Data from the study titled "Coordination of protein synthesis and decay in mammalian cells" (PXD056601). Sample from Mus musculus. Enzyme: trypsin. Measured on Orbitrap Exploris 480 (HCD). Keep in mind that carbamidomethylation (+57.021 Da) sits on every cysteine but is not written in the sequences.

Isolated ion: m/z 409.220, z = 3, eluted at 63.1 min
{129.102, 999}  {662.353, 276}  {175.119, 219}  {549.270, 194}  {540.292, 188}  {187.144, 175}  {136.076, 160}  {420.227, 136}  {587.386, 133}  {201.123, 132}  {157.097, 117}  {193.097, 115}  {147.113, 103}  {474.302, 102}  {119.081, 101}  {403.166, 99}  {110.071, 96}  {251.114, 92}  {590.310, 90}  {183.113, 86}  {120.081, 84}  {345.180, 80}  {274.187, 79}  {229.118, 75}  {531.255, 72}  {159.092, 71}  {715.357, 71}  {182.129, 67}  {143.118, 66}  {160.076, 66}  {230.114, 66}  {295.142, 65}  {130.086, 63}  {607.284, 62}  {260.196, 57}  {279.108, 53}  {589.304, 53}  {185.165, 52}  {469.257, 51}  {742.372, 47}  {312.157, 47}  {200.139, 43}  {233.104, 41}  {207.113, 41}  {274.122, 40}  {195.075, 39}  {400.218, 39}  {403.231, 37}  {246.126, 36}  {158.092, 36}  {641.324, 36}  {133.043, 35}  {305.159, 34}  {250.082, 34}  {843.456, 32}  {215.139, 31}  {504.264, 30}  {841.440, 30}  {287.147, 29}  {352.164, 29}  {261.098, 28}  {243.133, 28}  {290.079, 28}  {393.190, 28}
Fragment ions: immonium H 110.071; a2 129.102; y1-NH3 130.086; y1 147.113; b2 157.097; y5-H2O^2+ 312.157; y4 504.264; y5 641.324; y6 742.372; y7 841.440
Proposed sequence: GVVEVTHDLQ(+0.98)K
Match confidence: 0.80